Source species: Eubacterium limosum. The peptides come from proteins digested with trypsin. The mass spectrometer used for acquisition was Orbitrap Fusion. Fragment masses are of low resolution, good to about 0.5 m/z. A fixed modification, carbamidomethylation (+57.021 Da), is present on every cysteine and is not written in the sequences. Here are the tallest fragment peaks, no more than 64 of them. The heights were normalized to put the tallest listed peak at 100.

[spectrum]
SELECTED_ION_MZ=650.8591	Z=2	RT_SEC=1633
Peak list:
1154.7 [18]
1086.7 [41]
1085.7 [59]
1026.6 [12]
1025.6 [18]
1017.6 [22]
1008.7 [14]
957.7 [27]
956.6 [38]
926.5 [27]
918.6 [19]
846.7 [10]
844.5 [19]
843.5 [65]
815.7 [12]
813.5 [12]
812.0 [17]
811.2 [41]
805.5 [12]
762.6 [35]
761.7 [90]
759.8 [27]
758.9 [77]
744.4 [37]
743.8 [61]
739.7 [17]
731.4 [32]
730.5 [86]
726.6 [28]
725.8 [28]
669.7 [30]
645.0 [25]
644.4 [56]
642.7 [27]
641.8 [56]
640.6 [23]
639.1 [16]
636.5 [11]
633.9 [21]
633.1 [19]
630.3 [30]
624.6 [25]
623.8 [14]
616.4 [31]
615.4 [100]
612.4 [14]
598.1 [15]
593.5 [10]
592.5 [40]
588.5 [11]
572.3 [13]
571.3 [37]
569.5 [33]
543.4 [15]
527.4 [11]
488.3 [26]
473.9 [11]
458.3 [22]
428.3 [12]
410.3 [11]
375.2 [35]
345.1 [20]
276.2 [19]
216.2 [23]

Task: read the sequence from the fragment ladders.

Given a precursor m/z of 650.8591 and a charge of 2+, the neutral mass equals 1299.704 Da.

Reading the y ions from the C-terminus, with water plus a proton (19.018) as the start:
y2 276.2: +257.2 = maybe A + W, or C(+57.02) + P, or E + K/Q, or R + T; order not shown
y3 375.2: +99.0 = V
y4 488.3: +113.1 = L/I
y5 616.4: +128.1 = K/Q
y6 730.5: +114.1 = N
y7 843.5: +113.0 = L/I
y8 956.6: +113.1 = L/I
y9 1085.7: +129.1 = E
Step from the final y ion to the whole peptide (MH+): 215.0 = maybe K/Q + S, or N + T; order not shown

Start at 1.007 (a proton) and follow the b series from the N-terminus:
b2 216.2: +215.2 = maybe K/Q + S, or N + T; order not shown
b3 345.1: +128.9 = E
b4 458.3: +113.2 = L/I
b5 571.3: +113.0 = L/I
b7 813.5: +242.2 = maybe E + L/I, or K/Q + N; order not shown
b8 926.5: +113.0 = L/I
b9 1025.6: +99.1 = V
b10 1154.7: +129.1 = E
Remainder from the last b ion to MH+ minus water: 128.0 = K/Q

So far the sequence reads [215.2]ELLN(K/Q)LVE(K/Q), with masses in place of the unread parts. L stands for leucine or isoleucine, which have the same mass.

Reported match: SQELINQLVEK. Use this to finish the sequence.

215.2: SQ, 215.091 by calculation
Calculated mass 1299.703 Da; observed 1299.704 Da.

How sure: high, 99%
Annotation: b2 (216.2), y2 (276.2), b3 (345.1), y3 (375.2), b4 (458.3), y4 (488.3), y9 2+ or a5 (543.4), b5 (571.3), b5 13C (572.3), y5 (616.4), precursor-H2O 2+ (641.8), y6 (730.5), y6 13C (731.4), b7 (813.5), y7 (843.5), y7 13C (844.5), b8 (926.5), y8 (956.6), y8 13C (957.7), b9-NH3 (1008.7), b9 (1025.6), b9 13C (1026.6), y9 (1085.7), y9 13C (1086.7), b10 (1154.7)